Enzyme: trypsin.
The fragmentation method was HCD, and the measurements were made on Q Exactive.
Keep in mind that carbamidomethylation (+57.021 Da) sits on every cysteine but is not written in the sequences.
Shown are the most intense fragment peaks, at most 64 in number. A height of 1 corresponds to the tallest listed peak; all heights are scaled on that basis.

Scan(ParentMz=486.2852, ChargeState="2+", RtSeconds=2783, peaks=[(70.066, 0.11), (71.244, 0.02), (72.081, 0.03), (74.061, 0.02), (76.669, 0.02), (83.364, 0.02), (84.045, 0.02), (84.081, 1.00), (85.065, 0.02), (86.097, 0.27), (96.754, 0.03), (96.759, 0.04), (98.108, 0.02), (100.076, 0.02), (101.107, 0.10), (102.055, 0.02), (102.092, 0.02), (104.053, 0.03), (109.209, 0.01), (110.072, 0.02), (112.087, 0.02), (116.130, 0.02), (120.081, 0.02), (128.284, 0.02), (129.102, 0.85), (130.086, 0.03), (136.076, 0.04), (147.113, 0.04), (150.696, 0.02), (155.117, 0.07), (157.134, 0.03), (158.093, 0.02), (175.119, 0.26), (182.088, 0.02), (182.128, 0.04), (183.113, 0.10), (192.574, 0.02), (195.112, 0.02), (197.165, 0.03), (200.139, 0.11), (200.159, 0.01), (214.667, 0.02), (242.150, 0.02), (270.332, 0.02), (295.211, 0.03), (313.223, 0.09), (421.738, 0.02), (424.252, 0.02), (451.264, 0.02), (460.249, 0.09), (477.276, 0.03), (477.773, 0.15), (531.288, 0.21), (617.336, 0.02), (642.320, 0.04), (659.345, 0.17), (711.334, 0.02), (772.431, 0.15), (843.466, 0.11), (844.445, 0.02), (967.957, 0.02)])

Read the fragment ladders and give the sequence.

Neutral precursor mass: 970.556 Da, from m/z 486.2852 at charge 2+.

y ions in order from the C-terminus, measured from water plus a proton (19.018):
y1 175.119: +156.101 = R
y(n) 460.249: +285.130 = possibly E + R, or V + W
y(n) 531.288: +71.039 = A
y(n) 659.345: +128.057 = Q
y(n) 772.431: +113.086 = L/I
y(n) 843.466: +71.035 = A
MH+ minus the last y ion: 128.10 = K

From a start of one proton (1.007), the b ions read from the N-terminal end:
b2 200.139: +199.132 = possibly A + K
b3 313.223: +113.084 = L/I

Putting the steps together: KALQA(285.130 Da)R. This is not a full sequence. Leu and Ile weigh the same, so both are written L.

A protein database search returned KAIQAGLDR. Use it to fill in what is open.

- GLD: calculated 285.132, observed 285.130
Peptide mass: 970.556 Da (calculated).

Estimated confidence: very high, 99%
Peaks accounted for:
imm Q-NH3 84.045
imm K-NH3 84.081
imm L/I 86.097
a1 101.107
imm R-NH3 112.087
y1-NH3 158.093
y1 175.119
b2-H2O 182.128
b2-NH3 183.113
b2 200.139
internal IQ 242.150
b3-H2O 295.211
b3 313.223
b4-NH3 424.252
y4 460.249
prec-H2O++ 477.276
prec-NH3++ 477.773
y5 531.288
y6-NH3 642.320
y6 659.345
y7 772.431
y8 843.466